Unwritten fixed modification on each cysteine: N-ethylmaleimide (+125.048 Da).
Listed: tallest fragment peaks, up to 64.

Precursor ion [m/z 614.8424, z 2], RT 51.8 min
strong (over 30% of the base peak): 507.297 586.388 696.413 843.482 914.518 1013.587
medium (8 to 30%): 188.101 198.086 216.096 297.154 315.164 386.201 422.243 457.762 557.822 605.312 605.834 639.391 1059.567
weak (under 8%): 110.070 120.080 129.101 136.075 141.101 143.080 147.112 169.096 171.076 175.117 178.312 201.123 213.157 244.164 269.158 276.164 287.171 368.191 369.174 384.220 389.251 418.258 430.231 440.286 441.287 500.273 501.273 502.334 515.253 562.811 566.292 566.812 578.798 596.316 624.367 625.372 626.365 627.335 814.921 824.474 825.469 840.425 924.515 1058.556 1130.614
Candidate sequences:
* NTVAFGHILTR [99%]
Elemental formula: C55H89N17O15; Error: -1.8 ppm; Share of listed intensity explained: 73%; Bonds covered: 10 of 10; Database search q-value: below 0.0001; Measured neutral mass: 1227.670 Da; Cleavage: one end was not made by the enzyme; Order taken from the database: none
Matched peaks:
m/z 914.518: y8
m/z 843.482: y7
m/z 696.413: y6
m/z 507.297: y9²⁺
m/z 1013.587: y9
m/z 216.096: b2
m/z 457.762: y8²⁺
m/z 605.834: precursor-H2O²⁺
m/z 297.154: b3-H2O
m/z 315.164: b3
m/z 188.101: a2
m/z 639.391: y5
m/z 386.201: b4
m/z 198.086: b2-H2O
m/z 557.822: y10²⁺
m/z 422.243: y7²⁺
m/z 389.251: y3
m/z 110.070: imm. H
m/z 502.334: y4
m/z 175.117: y1
m/z 120.080: imm. F
m/z 287.171: a3
m/z 368.191: b4-H2O
m/z 825.469: y7-H2O
m/z 276.164: y2
m/z 840.425: b8
m/z 369.174: b4-NH3
m/z 201.123: int. TV
m/z 515.253: b5-H2O

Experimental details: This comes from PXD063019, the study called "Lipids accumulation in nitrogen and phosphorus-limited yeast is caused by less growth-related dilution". Organisms in this study: Yarrowia lipolytica and Rhodotorula toruloides. Sample details: strain: IFO0880; material: cells; method: label-free data-dependent acquisition, Orbitrap Fusion Lumos. The protease here was trypsin. The method of fragmentation was HCD.